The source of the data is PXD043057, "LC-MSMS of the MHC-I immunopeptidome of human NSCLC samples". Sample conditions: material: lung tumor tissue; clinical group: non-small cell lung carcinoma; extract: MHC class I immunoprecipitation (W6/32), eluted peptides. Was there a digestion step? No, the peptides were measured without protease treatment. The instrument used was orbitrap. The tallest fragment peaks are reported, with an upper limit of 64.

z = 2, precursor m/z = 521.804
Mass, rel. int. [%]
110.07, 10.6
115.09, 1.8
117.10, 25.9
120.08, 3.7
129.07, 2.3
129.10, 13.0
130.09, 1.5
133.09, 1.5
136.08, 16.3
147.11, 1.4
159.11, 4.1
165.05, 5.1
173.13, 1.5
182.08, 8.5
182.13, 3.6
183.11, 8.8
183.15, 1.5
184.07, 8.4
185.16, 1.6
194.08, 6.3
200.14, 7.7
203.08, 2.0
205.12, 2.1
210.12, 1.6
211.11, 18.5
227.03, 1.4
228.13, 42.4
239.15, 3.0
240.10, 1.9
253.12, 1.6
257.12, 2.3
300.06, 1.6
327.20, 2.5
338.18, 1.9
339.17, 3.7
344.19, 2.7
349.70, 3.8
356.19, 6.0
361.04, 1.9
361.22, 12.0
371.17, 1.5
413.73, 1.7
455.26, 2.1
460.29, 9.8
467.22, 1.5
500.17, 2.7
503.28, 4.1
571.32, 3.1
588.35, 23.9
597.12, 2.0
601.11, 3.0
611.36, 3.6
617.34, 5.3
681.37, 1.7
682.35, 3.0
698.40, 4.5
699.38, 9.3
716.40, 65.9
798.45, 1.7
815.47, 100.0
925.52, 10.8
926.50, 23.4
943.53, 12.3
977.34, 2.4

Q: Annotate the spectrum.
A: 200.14 a2, 205.12 y2, 210.12 b2-H2O, 211.11 b2-NH3, 228.13 b2, 257.12 internal-QQ, 327.20 b3, 344.19 y3-NH3, 349.70 y6-H2O++, 356.19 internal-QVQ, 361.22 y3, 455.26 b4, 460.29 y4, 571.32 y5-NH3, 588.35 y5, 698.40 y6-H2O, 699.38 y6-NH3, 716.40 y6, 798.45 y7-NH3, 815.47 y7, 925.52 b8, 926.50 y8-NH3, 943.53 y8

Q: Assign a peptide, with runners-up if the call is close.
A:
- VQVQQVRSV (99%)